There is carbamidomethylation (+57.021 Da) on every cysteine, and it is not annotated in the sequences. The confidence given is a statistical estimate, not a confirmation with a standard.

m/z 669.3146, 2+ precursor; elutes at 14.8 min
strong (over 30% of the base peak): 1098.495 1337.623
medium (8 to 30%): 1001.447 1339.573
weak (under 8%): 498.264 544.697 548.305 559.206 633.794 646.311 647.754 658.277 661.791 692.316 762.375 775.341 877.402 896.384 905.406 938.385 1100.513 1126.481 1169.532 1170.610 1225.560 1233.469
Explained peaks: 646.311 y5 | 775.341 y6 +E | 1001.447 y8 +PE | 1098.495 y9 +P | 1169.532 y10 +A | 633.794 y11^2 +P | 692.316 b7 | 1337.623 prec
Best candidate: APAPPEEDIENR (0.90)
Modified residues: none
Monoisotopic mass: 1336.6259 Da
Backbone bonds with an ion: 6 of 11
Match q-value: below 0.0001
Precursor neutral mass: 1336.615 Da
Order not shown by the fragments: P5-E6, D8-R12

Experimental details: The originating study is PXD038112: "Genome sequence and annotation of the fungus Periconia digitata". The biological source of the sample is Periconia digitata. Experimental condition: strain: Y3 (CNCM I-4278); material: mycelium. Digestion protease: trypsin. Instrument used: timsTOF Pro.